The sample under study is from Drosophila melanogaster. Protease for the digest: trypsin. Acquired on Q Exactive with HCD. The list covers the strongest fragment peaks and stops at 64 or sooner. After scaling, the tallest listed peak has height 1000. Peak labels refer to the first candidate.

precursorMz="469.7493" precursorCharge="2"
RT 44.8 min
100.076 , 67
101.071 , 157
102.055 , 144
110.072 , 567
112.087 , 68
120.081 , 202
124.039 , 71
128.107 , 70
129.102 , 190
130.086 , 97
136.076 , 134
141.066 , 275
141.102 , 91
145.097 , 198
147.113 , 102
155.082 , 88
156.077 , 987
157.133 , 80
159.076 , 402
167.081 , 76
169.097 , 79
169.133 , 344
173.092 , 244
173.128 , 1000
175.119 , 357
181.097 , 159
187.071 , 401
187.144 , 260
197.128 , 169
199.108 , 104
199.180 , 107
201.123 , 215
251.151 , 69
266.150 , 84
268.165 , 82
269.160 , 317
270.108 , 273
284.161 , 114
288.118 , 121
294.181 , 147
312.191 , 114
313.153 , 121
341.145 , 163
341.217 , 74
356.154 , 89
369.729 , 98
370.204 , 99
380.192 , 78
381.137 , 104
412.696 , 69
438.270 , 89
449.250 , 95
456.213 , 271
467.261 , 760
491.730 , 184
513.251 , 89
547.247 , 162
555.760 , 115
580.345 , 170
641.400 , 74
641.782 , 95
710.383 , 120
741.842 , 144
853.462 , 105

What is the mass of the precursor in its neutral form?
The calculation (m/z − 1.00728) × 2 returns 937.484 Da.

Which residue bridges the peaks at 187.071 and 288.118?
For a gap of 101.047, the match is threonine (T), with residue mass 101.048.

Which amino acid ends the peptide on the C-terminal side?
Histidine [H].

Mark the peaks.
156.077 [y1] | 467.261 [y4] | 110.072 [immonium H] | 159.076 [a2] | 187.071 [b2] | 269.160 [y2] | 270.108 [b3-H2O] | 580.345 [y5] | 341.145 [b4-H2O] | 294.181 [LPT-H2O internal] | 102.055 [immonium E] | 288.118 [b3] | 312.191 [LPT internal] | 370.204 [y3] | 449.250 [y4-H2O] | 251.151 [y2-H2O]

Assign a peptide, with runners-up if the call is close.
1. GETALPTLH, probability 99%